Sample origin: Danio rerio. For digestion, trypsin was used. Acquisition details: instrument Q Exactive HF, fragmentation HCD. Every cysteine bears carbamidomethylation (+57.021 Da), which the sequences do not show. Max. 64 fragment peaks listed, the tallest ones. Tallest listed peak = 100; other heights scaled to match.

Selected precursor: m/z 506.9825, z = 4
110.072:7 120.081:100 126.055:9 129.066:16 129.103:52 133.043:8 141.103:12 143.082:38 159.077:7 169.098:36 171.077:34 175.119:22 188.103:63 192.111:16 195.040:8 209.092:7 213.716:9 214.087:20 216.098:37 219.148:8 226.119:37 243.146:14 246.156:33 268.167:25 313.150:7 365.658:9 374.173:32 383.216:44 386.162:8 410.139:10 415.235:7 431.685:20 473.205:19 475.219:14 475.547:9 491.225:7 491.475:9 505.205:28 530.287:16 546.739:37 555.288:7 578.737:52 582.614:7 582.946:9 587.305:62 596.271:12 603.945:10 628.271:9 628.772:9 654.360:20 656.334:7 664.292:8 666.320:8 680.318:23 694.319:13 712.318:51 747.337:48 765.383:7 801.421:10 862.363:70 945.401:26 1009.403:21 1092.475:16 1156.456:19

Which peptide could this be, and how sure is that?
#1 NTGSNKPAVFM[+15.9949]DCGFHAR (99%)

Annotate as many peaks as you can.
H immonium = 110.072, F immonium = 120.081, C(cam) immonium = 133.043, internal PA-CO = 141.103, internal TG = 159.077, internal PA = 169.098, y1 = 175.119, a2 = 188.103, y3 2+ = 192.111, b2 = 216.098, internal NK = 243.146, y2 = 246.156, internal PAV = 268.167, y6-NH3 2+ = 365.658, y6 2+ = 374.173, y3 = 383.216, y9 3+ = 386.162, internal FM[+15.9949]D = 410.139, internal PAVF = 415.235, y7 2+ = 431.685, y8-CH4SO 2+ = 473.205, y12 3+ = 475.219, y8 2+ = 505.205, y4 = 530.287, y9-CH4SO 2+ = 546.739, y9 2+ = 578.737, y5 = 587.305, y10-CH4SO 2+ = 596.271, y16 3+ = 603.945, y10 2+ = 628.271, y10 2+ M+1 = 628.772, y12-CH4SO 2+ = 680.318, y12 2+ = 712.318, y6 = 747.337, y7 = 862.363, y8-CH4SO = 945.401, y8 = 1009.403, y9-CH4SO = 1092.475

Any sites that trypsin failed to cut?
Zero missed sites.